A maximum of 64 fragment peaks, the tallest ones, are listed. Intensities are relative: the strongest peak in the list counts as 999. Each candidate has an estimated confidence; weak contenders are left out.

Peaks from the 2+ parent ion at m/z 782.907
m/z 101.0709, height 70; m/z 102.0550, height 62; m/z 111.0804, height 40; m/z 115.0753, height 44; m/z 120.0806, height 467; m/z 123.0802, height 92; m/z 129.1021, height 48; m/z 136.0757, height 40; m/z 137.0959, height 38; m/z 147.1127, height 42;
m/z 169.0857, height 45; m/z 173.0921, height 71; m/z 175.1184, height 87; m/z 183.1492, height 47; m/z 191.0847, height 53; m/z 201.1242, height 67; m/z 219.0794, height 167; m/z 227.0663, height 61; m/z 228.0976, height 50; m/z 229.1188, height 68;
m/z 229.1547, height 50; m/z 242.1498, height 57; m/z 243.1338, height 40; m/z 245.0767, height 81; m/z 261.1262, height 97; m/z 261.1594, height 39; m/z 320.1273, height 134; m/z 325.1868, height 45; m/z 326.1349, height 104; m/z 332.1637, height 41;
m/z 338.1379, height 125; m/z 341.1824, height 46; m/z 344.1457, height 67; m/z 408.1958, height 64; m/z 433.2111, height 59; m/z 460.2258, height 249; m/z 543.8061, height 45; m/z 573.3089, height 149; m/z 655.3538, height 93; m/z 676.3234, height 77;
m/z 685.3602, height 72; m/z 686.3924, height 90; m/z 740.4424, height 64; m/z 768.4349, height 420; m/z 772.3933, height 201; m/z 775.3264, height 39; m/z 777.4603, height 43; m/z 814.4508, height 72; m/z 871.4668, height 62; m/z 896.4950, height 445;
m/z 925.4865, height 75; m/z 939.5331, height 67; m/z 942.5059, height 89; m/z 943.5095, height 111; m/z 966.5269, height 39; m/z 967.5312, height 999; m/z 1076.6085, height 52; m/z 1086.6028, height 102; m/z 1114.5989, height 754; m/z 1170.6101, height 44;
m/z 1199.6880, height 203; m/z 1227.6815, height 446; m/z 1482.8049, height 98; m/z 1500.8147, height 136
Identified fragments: 967.53 is b9+, 1114.60 is b10+, 120.08 is immonium F, 1227.68 is b11+, 896.50 is b8+, 768.43 is b7+, 1199.69 is a11+, 219.08 is int(M[Oxidation]A), 320.13 is y3-H2O+, 338.14 is y3+, 1086.60 is a10+, 261.13 is int(IM[Oxidation]), 655.35 is b6+, 173.09 is y2-H2O+, 101.07 is immonium Q, 939.53 is a9+, 408.20 is int(FIM[Oxidation]), 740.44 is a7+, 102.06 is y1-H2O+, 433.21 is y4-H2O+, 242.15 is int(IQ), 191.08 is int(M[Oxidation]A-CO), 332.16 is int(IM[Oxidation]A), 261.16 is int(FI)
Candidate: RAAENLIQAFIM[Oxidation]AT
Posterior probability: 90%
Calculated mass: 1563.8079 Da
Intensity explained: 63%
Cleavages seen: 6 of 13
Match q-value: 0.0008
Neutral mass: 1563.799 Da

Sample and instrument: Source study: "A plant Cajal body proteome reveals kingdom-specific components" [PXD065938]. The material is from Nicotiana benthamiana. Experimental condition: material: leaf nuclear fractions and isolated Cajal bodies; extract: fluorescence-activated sorted nuclei and particles, crosslink reversed; method: label-free, Orbitrap Exploris 480, top20 HCD; pooled peak list. Protein digestion was performed with trypsin. Multiply charged fragments may be listed at their singly charged m/z, since the data were charge-deconvoluted.